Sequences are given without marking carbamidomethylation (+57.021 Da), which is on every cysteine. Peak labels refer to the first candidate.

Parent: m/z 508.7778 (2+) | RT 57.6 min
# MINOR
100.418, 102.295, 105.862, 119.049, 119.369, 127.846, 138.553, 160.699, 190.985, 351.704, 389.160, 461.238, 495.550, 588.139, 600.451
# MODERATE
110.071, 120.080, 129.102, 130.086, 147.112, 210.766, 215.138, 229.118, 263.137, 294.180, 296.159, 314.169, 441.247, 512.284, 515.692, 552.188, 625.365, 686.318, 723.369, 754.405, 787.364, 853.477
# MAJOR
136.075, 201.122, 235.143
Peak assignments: {"147.112": "y1", "294.180": "y2", "441.247": "y3", "512.284": "y4", "625.365": "y5", "754.405": "y6", "853.477": "y7", "263.137": "b2", "723.369": "b6", "129.102": "y1-H2O", "130.086": "y1-NH3", "235.143": "a2", "201.122": "internal VE-CO", "229.118": "internal VE", "296.159": "internal EIA-H2O", "314.169": "internal EIA", "461.238": "internal EIAF", "120.080": "immonium F", "136.075": "immonium Y"}
Peptide: YVEIAFFK, high
Mods: none
Theoretical neutral mass: 1015.5379 Da
Precursor mass error: +3.1 ppm
Bond coverage: 7 of 7
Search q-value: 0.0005
Protein match: Alpha-mannosidase (LOC116289045, A0A6P8HGV7)
Termini: one end was not made by the enzyme
Stretches of unproven order: none

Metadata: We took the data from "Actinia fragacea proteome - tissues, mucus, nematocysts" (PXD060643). The biological material was derived from Actinia fragacea. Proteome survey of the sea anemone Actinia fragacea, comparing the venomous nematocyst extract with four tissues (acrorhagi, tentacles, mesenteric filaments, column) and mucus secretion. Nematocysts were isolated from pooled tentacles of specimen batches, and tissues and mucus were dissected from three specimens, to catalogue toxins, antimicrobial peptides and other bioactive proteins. Conditions of this sample: extract: SDT buffer protein extract, trypsin digest. Cleaved with trypsin. Tandem mass spectra were obtained on Q Exactive HF.